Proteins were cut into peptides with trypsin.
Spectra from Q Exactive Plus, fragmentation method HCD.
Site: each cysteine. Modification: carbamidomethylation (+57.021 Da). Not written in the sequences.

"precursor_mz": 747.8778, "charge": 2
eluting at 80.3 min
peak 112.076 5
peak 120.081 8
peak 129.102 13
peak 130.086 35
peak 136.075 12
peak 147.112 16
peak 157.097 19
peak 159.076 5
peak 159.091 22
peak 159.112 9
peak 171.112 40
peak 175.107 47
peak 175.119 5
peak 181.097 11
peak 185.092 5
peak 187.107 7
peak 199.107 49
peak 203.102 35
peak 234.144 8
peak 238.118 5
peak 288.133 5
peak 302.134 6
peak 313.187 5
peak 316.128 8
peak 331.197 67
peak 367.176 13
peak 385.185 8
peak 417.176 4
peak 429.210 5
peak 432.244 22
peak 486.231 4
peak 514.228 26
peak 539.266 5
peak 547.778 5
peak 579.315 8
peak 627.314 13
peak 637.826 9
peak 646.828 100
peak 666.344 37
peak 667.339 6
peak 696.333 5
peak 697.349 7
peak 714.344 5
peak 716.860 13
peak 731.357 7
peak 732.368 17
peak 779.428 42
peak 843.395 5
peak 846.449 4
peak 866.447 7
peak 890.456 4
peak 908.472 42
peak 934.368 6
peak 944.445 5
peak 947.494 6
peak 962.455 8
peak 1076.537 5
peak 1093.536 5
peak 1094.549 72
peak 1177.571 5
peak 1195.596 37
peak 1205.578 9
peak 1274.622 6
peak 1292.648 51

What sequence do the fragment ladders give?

Neutral precursor mass: 1493.741 Da, from m/z 747.8778 at charge 2+.

y-ion ladder, read starting at the C-terminus, from H2O plus a proton (19.018):
y1 147.112: +128.094 = K
y2 234.144: +87.032 = S
y3 331.197: +97.053 = P
y4 432.244: +101.047 = T
y5 579.315: +147.071 = F
y6 666.344: +87.029 = S
y7 779.428: +113.084 = L/I
y8 908.472: +129.044 = E
y9 1094.549: +186.077 = W
y10 1195.596: +101.047 = T
y11 1292.648: +97.052 = P
Last y ion to MH+: 202.10 = maybe T + T

Result: [gap 202.10]PTWELSFTPSK, incomplete where a mass is shown. L stands for leucine or isoleucine, which have the same mass.

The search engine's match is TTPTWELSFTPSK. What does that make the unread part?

TT weighs 202.095, for the gap of 202.10.
Whole peptide: calculated 1493.740 Da, measured 1493.741.

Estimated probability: 99%
Identified fragments: y11++ = 646.83; y9 = 1094.55; y3 = 331.20; y11 = 1292.65; int. TP = 199.11; a2 = 175.11; y8 = 908.47; y7 = 779.43; int. TP-CO = 171.11; y6 = 666.34; y10 = 1195.60; b2 = 203.10; y1-NH3 = 130.09; int. PTWE = 514.23; y4 = 432.24; immonium W = 159.09; y1 = 147.11; y1-H2O = 129.10; int. PTW-H2O = 367.18; int. PTWEL = 627.31; int. TP-H2O = 181.10; y11-H2O++ = 637.83; int. WE = 316.13; immonium F = 120.08; y5 = 579.32; int. PTW = 385.19; y2 = 234.14; y12++ = 697.35; y3-H2O = 313.19; int. TW = 288.13; int. PTWELS = 714.34; y9-NH3++ = 539.27; y9-H2O = 1076.54; y9++ = 547.78; int. WEL = 429.21; b2-H2O = 185.09; int. TWE = 417.18; y8-H2O = 890.46; int. TPTW = 486.23